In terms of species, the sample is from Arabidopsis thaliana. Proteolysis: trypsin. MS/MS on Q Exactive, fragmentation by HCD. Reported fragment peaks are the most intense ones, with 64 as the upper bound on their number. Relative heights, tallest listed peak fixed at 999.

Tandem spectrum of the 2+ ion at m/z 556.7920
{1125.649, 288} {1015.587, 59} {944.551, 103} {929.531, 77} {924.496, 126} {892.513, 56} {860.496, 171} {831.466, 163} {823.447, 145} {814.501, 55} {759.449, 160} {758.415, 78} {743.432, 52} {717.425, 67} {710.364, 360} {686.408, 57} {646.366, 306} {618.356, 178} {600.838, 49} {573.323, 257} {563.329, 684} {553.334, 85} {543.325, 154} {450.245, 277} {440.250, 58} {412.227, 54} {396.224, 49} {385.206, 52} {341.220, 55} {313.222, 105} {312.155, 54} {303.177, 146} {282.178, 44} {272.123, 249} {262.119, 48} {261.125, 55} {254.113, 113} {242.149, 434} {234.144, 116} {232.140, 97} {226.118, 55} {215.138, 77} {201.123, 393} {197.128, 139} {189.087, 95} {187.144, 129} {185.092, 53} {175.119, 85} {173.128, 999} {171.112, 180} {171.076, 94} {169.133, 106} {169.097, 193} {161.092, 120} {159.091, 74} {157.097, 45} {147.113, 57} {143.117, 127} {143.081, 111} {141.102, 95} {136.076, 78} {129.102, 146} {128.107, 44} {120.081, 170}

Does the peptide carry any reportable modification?
Yes, it is modified: oxidation on M5.

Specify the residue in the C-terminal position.
Arginine (R).

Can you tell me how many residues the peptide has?
10 residues long.

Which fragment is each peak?
immonium F 120.081, a2 161.092, b2-H2O 171.076, y1 175.119, b2 189.087, y2 232.140, b3-H2O 272.123, y3 303.177, b4-H2O 385.206, y7²⁺ 412.227, y4 450.245, y5 563.329, y6-CH4SO 646.366, y6 710.364, y7-CH4SO 759.449, y7 823.447, y8-CH4SO 860.496, y8 924.496

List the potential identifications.
STTLM(ox)LFAGR 99%

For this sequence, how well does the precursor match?
Using the theoretical m/z of 556.7921, one obtains an error of -0.1 ppm.